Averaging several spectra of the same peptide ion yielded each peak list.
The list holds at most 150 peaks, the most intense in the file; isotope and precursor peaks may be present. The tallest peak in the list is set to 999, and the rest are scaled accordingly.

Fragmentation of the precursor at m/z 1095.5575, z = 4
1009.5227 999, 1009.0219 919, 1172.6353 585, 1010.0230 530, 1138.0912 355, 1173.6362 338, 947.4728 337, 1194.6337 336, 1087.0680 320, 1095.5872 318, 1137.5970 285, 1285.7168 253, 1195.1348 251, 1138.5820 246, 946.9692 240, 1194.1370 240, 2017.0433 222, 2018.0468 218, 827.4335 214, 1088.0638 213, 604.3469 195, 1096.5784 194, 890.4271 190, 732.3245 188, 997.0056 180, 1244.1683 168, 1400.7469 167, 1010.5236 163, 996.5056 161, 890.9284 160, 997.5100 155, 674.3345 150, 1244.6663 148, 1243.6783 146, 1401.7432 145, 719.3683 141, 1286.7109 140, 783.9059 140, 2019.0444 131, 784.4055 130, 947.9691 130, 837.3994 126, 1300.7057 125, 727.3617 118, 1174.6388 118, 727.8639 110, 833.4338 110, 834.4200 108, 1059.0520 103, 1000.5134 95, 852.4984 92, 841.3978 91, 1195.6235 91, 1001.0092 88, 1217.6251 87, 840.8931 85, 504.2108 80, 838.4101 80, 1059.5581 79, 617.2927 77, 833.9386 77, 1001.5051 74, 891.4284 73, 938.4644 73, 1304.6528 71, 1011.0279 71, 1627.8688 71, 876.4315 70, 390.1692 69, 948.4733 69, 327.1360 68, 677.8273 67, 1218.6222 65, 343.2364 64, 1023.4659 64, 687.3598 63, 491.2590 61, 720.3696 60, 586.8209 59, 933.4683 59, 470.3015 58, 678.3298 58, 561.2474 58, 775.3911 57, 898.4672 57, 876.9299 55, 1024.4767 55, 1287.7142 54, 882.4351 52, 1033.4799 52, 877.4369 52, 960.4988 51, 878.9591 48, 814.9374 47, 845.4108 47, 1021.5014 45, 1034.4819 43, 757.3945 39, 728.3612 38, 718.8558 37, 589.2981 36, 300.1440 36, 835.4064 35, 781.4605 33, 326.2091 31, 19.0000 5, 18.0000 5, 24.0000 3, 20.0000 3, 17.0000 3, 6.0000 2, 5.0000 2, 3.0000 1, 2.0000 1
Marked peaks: 491.2590 [y5]; 604.3469 [y6 +L]; 719.3683 [y7 +D]; 947.4728 [y9 +LD]; 1172.6353 [y11 +PK]; 586.8209 [y11++]; 1285.7168 [y12 +L]; 1400.7469 [y13 +D]; 1627.8688 [y15 +NL]; 878.9591 [y16++ +E]; 960.4988 [y17++ +Y]; 2017.0433 [y18 +P]; 1009.0219 [y18++]; 1087.0680 [y20++ +GV]; 1137.5970 [y21++ +T]; 1194.1370 [y22++ +L]; 1243.6783 [y23++ +V]; 327.1360 [b2 +YY]; 561.2474 [b4 +PH]; 674.3345 [b5 +L]; 837.3994 [b6 +Y]; 1023.4659 [b8 +GE]; 1000.5134 [y18-NH3++]; 938.4644 [b17-H2O++]; 390.1692 [internal-PYE]; 504.2108 [internal-PYEN]; 617.2927 [internal-PYENL]; 732.3245 [internal-PYENLD]; 720.3696 [y7 M+1]; 838.4101 [b6 M+1]; 948.4733 [y9 M+1]; 1001.0092 [y18-NH3++ M+1]; 1001.5051 [y18-NH3++ M+2]; 1009.5227 [y18++ M+1]; 1010.0230 [y18++ M+2]; 1010.5236 [y18++ M+3]; 1024.4767 [b8 M+1]; 1138.0912 [y21++ M+1]; 1138.5820 [y21++ M+2]; 1173.6362 [y11 M+1]; 1174.6388 [y11 M+2]; 1194.6337 [y22++ M+1]; 1195.1348 [y22++ M+2]; 1195.6235 [y22++ M+3]; 1244.1683 [y23++ M+1]; 1244.6663 [y23++ M+2]; 1286.7109 [y12 M+1]; 1287.7142 [y12 M+2]; 1401.7432 [y13 M+1]; 2018.0468 [y18 M+1]; 2019.0444 [y18 M+2]
What it could be:
#1 YYPHLYGEKEGGGTQ[Deamidated]VLVLTGVPYENLDLPKLDDLSTGAR - 80%
#2 YYPHLYGEKEGGGTQVLVLTGVPYEN[Deamidated]LDLPKLDDLSTGAR - 20%
Same sequence; the site is what is uncertain.
Source protein: Hydrogenase-2 operon protein HybA (hybA, P0AAJ8)
Species: Escherichia coli

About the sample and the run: Derived from Escherichia coli. Ion dissociation was performed by HCD.